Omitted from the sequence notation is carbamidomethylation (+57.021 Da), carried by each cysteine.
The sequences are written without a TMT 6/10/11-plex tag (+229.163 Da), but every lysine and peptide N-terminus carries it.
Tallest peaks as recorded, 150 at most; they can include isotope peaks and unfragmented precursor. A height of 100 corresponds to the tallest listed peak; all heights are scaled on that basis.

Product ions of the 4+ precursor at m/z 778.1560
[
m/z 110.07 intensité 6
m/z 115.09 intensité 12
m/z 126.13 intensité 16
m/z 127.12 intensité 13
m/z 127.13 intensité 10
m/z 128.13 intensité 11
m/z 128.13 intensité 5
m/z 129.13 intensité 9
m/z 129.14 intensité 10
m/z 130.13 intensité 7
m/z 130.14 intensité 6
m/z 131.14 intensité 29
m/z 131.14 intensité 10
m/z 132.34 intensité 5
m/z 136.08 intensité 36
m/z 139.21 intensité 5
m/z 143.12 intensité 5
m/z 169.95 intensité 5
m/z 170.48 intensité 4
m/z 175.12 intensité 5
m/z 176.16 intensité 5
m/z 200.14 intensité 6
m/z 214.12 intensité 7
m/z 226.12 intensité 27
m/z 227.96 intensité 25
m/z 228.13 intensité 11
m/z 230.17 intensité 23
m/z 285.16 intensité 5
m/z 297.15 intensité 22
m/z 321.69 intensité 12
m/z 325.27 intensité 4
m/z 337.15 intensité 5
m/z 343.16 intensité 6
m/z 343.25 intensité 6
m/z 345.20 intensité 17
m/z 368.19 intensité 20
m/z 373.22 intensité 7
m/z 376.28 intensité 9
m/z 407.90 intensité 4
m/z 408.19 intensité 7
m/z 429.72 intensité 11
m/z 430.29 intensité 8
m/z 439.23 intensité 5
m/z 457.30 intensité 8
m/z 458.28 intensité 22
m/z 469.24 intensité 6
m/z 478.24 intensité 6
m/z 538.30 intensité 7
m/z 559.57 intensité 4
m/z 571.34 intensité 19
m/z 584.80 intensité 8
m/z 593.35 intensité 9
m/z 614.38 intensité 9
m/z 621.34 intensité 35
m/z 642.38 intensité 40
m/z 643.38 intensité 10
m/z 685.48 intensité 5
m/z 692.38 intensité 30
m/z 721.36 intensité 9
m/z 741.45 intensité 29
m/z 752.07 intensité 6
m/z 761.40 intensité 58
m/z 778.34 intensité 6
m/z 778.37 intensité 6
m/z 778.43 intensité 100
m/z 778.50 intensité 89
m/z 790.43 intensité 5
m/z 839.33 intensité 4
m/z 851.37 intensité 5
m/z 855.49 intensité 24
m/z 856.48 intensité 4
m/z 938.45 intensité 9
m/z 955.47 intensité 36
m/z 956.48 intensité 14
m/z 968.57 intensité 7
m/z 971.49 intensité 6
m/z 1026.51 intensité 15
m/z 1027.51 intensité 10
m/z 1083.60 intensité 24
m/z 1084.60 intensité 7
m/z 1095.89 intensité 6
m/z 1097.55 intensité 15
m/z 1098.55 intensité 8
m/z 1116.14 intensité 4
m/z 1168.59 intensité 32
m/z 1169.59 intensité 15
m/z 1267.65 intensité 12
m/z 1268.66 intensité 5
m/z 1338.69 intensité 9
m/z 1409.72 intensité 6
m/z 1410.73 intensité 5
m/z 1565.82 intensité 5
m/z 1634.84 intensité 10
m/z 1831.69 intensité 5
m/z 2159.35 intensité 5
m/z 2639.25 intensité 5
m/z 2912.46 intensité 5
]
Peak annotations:
m/z 175.12: y1
m/z 373.22: y3
m/z 721.36: y6
m/z 429.72: y7^2
m/z 955.47: y8
m/z 478.24: y8^2
m/z 1026.51: y9
m/z 1097.55: y10
m/z 1168.59: y11
m/z 584.80: y11^2
m/z 1267.65: y12
m/z 1338.69: y13
m/z 1409.72: y14
m/z 1634.84: y16
m/z 343.25: b1
m/z 457.30: b2
m/z 571.34: b3
m/z 642.38: b4
m/z 741.45: b5
m/z 855.49: b6
m/z 968.57: b7
m/z 1083.60: b8
m/z 938.45: y8-17
m/z 469.24: y8-18^2
m/z 614.38: a4
m/z 200.14: int. NL-28
m/z 214.12: int. VN
m/z 226.12: int. QP
m/z 228.13: int. NL
m/z 285.16: int. NAV
m/z 297.15: int. PQA
m/z 343.16: int. NLD
m/z 368.19: int. PQAA
m/z 538.30: int. PQAAVA
m/z 110.07: imm. H
m/z 136.08: imm. Y
m/z 230.17: cleaved tag
m/z 126.13: tag reporter
m/z 127.12: tag reporter
m/z 127.13: tag reporter
m/z 128.13: tag reporter
m/z 128.13: tag reporter
m/z 129.13: tag reporter
m/z 129.14: tag reporter
m/z 130.13: tag reporter
m/z 130.14: tag reporter
m/z 131.14: tag reporter
m/z 131.14: tag reporter
m/z 643.38: b4 isotope
m/z 856.48: b6 isotope
m/z 956.48: y8 isotope
m/z 1027.51: y9 isotope
m/z 1084.60: b8 isotope
m/z 1098.55: y10 isotope
m/z 1169.59: y11 isotope
m/z 1268.66: y12 isotope
m/z 1410.73: y14 isotope
Top hit: INNAVNLDYTQPQAAVAAAPHGYQPTR (very high, 99%)
Mods: only the fixed ones
Theoretical neutral mass: 3108.5944 Da
Share of listed intensity explained: 57%
Source protein: Protein transport protein Sec31A (Sec31, A0A0B4LEZ1)
Protein positions: 791-817
Protein's organism: Drosophila melanogaster
Stretches of unproven order: Y9-Q11, P12-Q13, G22-Q24, P25-T26

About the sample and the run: The specimen is from Drosophila melanogaster. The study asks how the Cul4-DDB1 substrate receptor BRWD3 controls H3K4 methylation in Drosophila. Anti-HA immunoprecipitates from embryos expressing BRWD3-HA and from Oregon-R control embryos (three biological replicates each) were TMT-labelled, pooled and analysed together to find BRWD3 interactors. Sample conditions: material: embryos; time: 18-24 h after egg laying; extract: anti-HA immunoprecipitation; mixed conditions: BRWD3-HA IP and Oregon-R control IP, 3 replicates each. Peptides were generated by digestion with trypsin. For these measurements the instrument was Orbitrap Fusion and fragmentation was done by HCD.